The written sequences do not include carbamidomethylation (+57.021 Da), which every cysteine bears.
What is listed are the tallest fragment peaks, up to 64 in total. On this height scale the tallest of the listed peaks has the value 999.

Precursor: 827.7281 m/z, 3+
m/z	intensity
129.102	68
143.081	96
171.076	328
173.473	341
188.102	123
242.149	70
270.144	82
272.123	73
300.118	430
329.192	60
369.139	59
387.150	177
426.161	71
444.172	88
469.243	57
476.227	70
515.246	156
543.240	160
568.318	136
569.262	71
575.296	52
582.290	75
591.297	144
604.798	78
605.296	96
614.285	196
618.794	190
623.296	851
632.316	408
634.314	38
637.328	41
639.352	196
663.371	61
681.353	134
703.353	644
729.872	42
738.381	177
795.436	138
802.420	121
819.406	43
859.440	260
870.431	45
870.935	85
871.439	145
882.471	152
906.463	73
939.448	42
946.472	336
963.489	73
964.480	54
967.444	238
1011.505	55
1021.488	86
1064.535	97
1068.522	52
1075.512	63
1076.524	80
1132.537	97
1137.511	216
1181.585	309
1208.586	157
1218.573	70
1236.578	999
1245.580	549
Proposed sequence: GDTGPAGPKGEP(ox)GVP(ox)GESGVAGVM(ox)GPR
Reliability: likely
Neutral mass: 2480.162 Da
Matched peaks:
P(ox)G-CO internal	143.08
P(ox)G internal	171.08
P(ox)GV internal	270.14
GEP(ox) internal	300.12
y3	329.19
P(ox)GES internal	387.15
P(ox)GESG internal	444.17
y4	476.23
P(ox)GESGV internal	543.24
y6-CH4SO	568.32
b13^2+	569.26
y5	575.30
PKGEP(ox)G internal	582.29
y13-CH4SO^2+	591.30
y13-H2O^2+	614.29
b14^2+	618.79
y13^2+	623.30
y6	632.32
y7-CH4SO	639.35
y7	703.35
y8	802.42
y9	859.44
y10-CH4SO	882.47
a11	939.45
y10	946.47
b11	967.44
y11	1075.51
y11 isotope	1076.52
y12	1132.54
b13	1137.51
y13-CH4SO	1181.59
a14	1208.59
b14-H2O	1218.57
b14	1236.58
y13	1245.58

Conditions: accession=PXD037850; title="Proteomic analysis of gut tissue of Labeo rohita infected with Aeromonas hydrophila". The sample originates from Labeo rohita. Experimental condition: material: intestine tissue; treatment: vehicle (PBS injection); time: 48 hours post infection. Enzymatic digestion was performed using trypsin. Which instrument and fragmentation? Orbitrap Fusion and HCD.